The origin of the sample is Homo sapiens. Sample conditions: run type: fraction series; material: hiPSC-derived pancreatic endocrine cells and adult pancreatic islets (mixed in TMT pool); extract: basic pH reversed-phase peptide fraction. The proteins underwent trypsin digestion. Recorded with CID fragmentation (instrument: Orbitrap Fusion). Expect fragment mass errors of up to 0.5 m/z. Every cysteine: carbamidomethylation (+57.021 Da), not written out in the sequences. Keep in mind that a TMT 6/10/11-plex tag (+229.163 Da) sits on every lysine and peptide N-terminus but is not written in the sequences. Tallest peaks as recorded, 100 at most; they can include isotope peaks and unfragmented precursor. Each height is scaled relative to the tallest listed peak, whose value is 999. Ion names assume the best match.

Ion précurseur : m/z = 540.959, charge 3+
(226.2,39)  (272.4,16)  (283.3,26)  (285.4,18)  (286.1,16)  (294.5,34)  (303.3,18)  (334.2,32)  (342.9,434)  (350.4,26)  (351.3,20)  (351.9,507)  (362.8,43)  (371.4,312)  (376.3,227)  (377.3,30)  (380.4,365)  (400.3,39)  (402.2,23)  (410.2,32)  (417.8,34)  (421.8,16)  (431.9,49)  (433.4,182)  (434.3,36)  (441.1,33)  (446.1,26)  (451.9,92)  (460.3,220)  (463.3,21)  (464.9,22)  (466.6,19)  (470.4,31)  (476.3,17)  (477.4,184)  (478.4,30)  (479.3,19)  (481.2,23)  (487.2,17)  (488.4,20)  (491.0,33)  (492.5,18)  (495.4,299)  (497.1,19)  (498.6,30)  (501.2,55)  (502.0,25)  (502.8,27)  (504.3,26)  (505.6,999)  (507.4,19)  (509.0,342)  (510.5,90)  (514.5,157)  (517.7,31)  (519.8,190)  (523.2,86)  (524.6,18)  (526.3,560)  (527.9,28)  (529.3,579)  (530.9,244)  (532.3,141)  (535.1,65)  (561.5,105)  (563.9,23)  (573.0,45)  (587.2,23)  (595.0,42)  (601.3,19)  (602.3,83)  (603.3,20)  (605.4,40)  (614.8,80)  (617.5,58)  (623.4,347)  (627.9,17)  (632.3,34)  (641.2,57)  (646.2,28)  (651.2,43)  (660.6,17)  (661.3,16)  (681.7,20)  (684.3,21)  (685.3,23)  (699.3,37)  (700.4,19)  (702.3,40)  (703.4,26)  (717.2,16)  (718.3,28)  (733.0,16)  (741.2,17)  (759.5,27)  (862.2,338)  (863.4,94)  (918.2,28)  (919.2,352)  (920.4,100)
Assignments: {"376.3": "y1+ +K", "477.4": "y2+ +T", "605.4": "y3+ +Q", "702.3": "y4+ +P", "351.9": "y4++", "759.5": "y5+ +G", "380.4": "y5++", "510.5": "y7++ +PY", "632.3": "y9++ +ED", "602.3": "b3+ +QED", "699.3": "b4+ +P", "862.2": "b5+ +Y", "919.2": "b6+ +G", "509.0": "b7++ +P", "623.4": "b9++ +QT", "460.3": "b6++ or y2-NH3+", "377.3": "y1+ isotope", "478.4": "y2+ isotope", "603.3": "b3+ isotope", "700.4": "b4+ isotope", "863.4": "b5+ isotope", "920.4": "b6+ isotope"}
Proposed peptide: QEDPYGPQTK
Posterior probability: 99%
Molecular formula: C66[13C]8H115N15[15N]2O23
Theoretical neutral mass: 1619.8561 Da
Intensity explained: 36%
Backbone bonds with an ion: 8 of 9